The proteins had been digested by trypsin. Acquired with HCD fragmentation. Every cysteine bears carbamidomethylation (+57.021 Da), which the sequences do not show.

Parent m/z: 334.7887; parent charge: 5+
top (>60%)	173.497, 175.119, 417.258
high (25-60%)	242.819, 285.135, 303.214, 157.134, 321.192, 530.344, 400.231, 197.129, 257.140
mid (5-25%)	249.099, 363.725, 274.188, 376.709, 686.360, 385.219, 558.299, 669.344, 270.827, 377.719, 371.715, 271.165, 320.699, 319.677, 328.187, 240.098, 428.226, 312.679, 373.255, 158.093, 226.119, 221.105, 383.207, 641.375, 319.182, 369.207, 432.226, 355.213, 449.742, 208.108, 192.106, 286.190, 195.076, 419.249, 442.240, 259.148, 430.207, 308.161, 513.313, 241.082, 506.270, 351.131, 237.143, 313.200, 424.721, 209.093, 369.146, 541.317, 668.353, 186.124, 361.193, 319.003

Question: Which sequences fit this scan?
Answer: HFKKNVEEQLNKR
Reliability: 0.99

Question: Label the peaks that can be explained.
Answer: 158.093 is y1-17, 175.119 is y1, 257.140 is a2, 271.165 is b4^2, 285.135 is b2, 286.190 is y2-17, 303.214 is y2, 319.182 is b5-18^2, 319.677 is b5-17^2, 321.192 is y5-17^2, 328.187 is b5^2, 369.207 is b6-17^2, 377.719 is b6^2, 385.219 is y6-18^2, 400.231 is y3-17, 417.258 is y3, 442.240 is b7^2, 449.742 is y7-18^2, 513.313 is y4-17, 530.344 is y4, 541.317 is b4, 641.375 is y5-17

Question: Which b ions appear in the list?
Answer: b2, b4, b5, b6 and b7.

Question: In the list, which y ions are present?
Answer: y1, y2, y3 and y4.

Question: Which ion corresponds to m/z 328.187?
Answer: The peak at m/z 328.187 is assigned to b5^2, which represents the first 5 residues (HFKKN), charge 2+.

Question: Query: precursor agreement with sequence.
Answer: Theoretical m/z = 334.7885, thus error = +0.7 ppm.